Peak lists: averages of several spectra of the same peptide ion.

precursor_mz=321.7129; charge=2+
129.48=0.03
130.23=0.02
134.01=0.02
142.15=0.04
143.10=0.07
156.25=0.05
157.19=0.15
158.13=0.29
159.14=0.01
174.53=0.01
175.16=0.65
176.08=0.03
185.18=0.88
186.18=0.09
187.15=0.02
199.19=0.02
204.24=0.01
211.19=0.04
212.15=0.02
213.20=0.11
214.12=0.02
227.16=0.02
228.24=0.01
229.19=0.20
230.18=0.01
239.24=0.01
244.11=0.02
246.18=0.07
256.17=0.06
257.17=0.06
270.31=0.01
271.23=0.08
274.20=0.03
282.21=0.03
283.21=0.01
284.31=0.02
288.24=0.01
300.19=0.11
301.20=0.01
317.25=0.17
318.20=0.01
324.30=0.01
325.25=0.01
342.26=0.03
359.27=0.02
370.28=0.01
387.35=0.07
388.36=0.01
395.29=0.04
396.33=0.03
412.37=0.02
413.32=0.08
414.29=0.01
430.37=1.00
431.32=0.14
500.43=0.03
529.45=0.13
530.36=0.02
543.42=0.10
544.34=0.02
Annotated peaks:
- a2, 157.19
- b2, 185.18
- b3, 256.17
- y4, 387.35
- y4 M+1, 388.36
- y6, 529.45
- y6 M+1, 530.36
Leading candidate: LAAALLA
Chance of being right: 0.70

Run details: This one is from Zea mays. Fragmentation mode: HCD. Low-resolution MS/MS; allow 0.5 m/z on fragment masses.